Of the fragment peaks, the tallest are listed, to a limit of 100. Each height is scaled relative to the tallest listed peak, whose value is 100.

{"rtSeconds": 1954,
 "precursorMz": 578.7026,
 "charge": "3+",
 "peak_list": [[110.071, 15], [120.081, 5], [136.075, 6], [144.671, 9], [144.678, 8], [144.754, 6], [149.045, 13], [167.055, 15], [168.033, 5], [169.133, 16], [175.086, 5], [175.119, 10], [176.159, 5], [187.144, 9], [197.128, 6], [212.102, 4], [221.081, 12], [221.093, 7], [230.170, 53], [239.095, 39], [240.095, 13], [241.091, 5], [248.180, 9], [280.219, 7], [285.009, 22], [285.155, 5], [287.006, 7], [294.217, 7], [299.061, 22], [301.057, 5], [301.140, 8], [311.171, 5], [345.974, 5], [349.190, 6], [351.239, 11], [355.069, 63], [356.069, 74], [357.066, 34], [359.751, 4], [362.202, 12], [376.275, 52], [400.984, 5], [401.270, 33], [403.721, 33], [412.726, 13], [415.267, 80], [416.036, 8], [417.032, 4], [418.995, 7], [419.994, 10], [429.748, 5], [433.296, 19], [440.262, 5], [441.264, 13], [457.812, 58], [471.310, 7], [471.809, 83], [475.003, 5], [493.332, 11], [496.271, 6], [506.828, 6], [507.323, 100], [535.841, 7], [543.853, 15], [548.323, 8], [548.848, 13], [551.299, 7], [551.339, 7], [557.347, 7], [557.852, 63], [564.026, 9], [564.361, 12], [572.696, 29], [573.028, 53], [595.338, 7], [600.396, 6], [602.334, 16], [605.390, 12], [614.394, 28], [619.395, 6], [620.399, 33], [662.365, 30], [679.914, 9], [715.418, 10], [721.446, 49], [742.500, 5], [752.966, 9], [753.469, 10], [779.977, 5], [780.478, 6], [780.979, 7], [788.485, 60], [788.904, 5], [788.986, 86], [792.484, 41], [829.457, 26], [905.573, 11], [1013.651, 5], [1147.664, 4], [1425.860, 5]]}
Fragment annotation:
m/z 376.275: y1
m/z 620.399: y3
m/z 721.446: y4
m/z 792.484: y5
m/z 905.573: y6
m/z 1147.664: y8
m/z 294.217: b1^2
m/z 351.239: b2^2
m/z 415.267: b3^2
m/z 471.809: b4^2
m/z 1013.651: b5
m/z 557.852: b6^2
m/z 614.394: b7^2
m/z 679.914: b8^2
m/z 548.848: b6-H2O^2
m/z 605.390: b7-H2O^2
m/z 572.696: parent-H2O^3
m/z 573.028: parent-NH3^3
m/z 230.170: tag ion
Assignment: [+229.1629]-K[+229.1629]NQLATIMK[+229.1629] (prob. 99%)
Formula: C69[13C]12H143N16[15N]3O19S
Calculated mass: 1733.0842 Da
Precursor mass error: +1.0 ppm
Intensity explained: 34%
Cleavages seen: 8 of 8
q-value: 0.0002
Neutral mass: 1733.086 Da
Order not fixed by the main ion series: none

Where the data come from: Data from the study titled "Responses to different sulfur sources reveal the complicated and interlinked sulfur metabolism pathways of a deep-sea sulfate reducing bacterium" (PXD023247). Species of origin: Oceanidesulfovibrio marinus. Sample conditions: run type: fraction series; strain: CS1; material: cells. The protease used was trypsin. The peptide ions were fragmented by HCD; the mass spectrometer was Q Exactive Plus.